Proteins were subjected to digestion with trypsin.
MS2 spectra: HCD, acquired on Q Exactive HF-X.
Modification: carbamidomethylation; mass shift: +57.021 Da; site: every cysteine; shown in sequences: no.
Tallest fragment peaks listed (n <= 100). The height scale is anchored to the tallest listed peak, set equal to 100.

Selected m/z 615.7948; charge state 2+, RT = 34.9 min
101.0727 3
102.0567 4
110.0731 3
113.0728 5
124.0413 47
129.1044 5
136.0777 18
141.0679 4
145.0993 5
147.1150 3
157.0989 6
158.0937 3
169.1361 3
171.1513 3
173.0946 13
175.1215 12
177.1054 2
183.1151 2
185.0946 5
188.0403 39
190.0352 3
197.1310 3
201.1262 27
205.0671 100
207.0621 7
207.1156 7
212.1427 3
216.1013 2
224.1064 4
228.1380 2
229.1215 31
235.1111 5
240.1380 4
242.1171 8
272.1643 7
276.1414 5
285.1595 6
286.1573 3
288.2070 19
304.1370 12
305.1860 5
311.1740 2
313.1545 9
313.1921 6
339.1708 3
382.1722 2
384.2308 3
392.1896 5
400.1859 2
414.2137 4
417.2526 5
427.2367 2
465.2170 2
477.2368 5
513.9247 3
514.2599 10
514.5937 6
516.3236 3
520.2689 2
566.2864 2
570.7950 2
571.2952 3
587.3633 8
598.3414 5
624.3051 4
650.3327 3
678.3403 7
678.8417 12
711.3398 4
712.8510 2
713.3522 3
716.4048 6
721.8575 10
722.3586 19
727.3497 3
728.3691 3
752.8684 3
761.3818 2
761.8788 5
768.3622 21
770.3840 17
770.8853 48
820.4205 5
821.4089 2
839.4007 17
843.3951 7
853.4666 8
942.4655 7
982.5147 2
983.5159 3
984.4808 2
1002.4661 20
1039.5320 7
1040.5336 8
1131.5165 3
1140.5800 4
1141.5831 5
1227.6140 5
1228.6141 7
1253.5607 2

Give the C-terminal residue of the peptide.
Lysine (K)

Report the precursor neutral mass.
Computed: 1229.575 Da. Method: (m/z − 1.00728) × 2.

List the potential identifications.
VEYAGSFGDSAK (confident)

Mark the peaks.
imm E (102.0567), y1-H2O (129.1044), imm Y (136.0777), y1 (147.1150), a2 (201.1262), internal AGS (216.1013), b2 (229.1215), y3 (305.1860), b3 (392.1896), y5 (477.2368), y6 (624.3051), y7 (711.3398), y8 (768.3622), y9 (839.4007), y10 (1002.4661), y11 (1131.5165)
Apparently also in the isolation window: GM(+15.99)VPSGASTGEHEAVELR, 3+, precursor 614.97. Ions: y1 (175.1215), b2 (205.0671), y2 (288.2070), b3 (304.1370), y3 (417.2526), y4 (516.3236), y5 (587.3633), y6 (716.4048), y7 (853.4666), y8 (982.5147), y9 (1039.5320), y10 (1140.5800), y11 (1227.6140)